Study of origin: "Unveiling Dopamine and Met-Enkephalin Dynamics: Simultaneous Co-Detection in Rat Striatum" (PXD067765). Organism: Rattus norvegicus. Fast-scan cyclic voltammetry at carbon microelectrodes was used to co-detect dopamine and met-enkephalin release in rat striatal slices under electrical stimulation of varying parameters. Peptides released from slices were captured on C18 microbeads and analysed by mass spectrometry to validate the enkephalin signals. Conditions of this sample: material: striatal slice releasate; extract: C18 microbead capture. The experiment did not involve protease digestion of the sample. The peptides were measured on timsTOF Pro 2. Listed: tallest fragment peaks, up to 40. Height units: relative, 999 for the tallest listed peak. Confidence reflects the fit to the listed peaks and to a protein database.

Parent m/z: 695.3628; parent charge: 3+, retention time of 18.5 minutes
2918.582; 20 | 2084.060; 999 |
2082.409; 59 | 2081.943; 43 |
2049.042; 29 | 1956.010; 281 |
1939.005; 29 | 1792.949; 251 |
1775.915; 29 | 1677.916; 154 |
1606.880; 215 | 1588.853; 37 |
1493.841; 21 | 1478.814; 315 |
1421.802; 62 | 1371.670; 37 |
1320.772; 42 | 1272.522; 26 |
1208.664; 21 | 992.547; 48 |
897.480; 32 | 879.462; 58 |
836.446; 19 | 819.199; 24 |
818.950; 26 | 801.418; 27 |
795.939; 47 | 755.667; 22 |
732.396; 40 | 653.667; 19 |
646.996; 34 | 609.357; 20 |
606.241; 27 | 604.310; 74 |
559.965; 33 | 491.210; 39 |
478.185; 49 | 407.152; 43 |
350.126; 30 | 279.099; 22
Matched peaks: 491.210 = y5+, 604.310 = y6+, 732.396 = y7+, 879.462 = y8+, 992.547 = y9+, 1320.772 = y12+, 1421.802 = y13+, 1478.814 = y14+, 1606.880 = y15+, 1677.916 = y16+, 1792.949 = y17+, 1956.010 = y18+, 407.152 = b4+, 478.185 = b5+, 606.241 = b6+, 1588.853 = y15-H2O+, 1775.915 = y17-NH3+, 1939.005 = y18-NH3+, 2084.060 = precursor+, 279.099 = int. YD
ID: GAYDAQGTLSKIFKLGGRDS, probability 99%
Modifications: none; Molecular formula: C91H146N26O30; Matched intensity: 83%; Bond coverage: 12 of 19; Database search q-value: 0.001; Protein match: Myelin basic protein (Mbp, P02688); Protein's organism: Rattus norvegicus; Order not fixed by the main ion series: G1-A2, L9-K11, G16-S20